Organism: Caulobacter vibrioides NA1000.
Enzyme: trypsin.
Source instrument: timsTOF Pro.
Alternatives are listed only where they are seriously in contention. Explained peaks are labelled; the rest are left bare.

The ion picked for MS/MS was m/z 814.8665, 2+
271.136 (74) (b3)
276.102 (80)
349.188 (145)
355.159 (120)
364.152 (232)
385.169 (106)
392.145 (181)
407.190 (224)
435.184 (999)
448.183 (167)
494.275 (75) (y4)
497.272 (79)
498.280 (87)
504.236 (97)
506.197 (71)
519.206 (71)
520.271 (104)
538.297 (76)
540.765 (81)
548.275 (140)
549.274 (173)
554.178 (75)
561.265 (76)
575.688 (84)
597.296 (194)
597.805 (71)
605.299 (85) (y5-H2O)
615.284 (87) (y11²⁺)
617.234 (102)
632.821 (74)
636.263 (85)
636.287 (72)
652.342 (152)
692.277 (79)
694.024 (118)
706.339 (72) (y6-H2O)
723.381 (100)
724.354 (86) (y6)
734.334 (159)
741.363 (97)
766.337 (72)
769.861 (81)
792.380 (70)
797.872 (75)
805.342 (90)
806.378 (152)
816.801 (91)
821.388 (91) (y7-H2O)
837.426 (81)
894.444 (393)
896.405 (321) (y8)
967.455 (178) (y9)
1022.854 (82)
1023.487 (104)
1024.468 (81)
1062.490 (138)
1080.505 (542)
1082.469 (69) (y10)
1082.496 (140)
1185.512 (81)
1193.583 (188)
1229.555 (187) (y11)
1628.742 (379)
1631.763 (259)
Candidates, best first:
1. VNGEFDAGDTETFAR (prob. 0.90)
Mods: none; Precursor mass error: +4.3 ppm; Matched intensity: 14%; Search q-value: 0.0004; Neutral mass: 1627.718 Da; Order not fixed by the main ion series: V1-G3, G8-D9, T10-E11, T12-R15
Looks chimeric with: AEYAIGEGNANYSIR (2+, m/z 814.39): 364.152 b3; 435.184 b4; 538.297 y4; 548.275 b5; 652.342 y5; 723.381 y6; 734.334 b7; 837.426 y7; 894.444 y8; 1023.487 y9; 1080.505 y10